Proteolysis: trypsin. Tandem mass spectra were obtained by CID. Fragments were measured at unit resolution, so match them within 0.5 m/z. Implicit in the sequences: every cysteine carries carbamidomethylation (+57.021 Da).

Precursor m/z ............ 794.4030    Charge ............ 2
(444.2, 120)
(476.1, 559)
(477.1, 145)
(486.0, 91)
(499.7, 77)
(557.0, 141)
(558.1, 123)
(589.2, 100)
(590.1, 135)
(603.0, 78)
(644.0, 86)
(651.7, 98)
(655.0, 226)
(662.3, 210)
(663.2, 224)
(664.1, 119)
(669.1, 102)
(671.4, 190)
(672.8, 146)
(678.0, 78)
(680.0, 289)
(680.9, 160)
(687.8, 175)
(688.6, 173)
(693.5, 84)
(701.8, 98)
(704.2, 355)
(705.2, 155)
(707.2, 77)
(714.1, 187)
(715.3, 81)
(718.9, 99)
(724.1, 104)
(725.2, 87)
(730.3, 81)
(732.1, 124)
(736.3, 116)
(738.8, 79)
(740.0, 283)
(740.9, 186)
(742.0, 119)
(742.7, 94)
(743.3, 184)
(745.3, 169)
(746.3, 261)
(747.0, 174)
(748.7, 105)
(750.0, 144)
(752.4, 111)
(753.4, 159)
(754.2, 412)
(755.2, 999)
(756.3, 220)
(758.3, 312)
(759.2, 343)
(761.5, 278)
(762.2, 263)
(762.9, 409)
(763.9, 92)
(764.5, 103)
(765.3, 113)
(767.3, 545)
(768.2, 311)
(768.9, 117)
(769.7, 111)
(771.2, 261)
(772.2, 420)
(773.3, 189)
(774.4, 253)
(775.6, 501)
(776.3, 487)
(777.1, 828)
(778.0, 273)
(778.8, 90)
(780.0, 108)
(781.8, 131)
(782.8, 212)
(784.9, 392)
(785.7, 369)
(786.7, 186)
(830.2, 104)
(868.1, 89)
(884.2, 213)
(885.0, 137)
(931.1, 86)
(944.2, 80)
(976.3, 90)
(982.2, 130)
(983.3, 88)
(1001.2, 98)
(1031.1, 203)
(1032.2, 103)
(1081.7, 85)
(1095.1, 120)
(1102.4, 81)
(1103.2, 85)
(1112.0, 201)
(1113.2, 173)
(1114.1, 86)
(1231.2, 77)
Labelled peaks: 476.1 = y4, 477.1 = y4 13C, 486.0 = b4, 557.0 = b5, 589.2 = y5, 704.2 = y6, 705.2 = y6 13C, 884.2 = b8, 885.0 = b8 13C, 1102.4 = y10
Best hit: DIQEANNVDISTLR (confidence 0.99)
Formula: C65H110N20O26
Monoisotopic mass: 1586.7900 Da
Precursor error: +0.9 ppm
Intensity explained: 10%
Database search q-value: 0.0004
Stretches of unproven order: D1-E4, N6-V8, S11-R14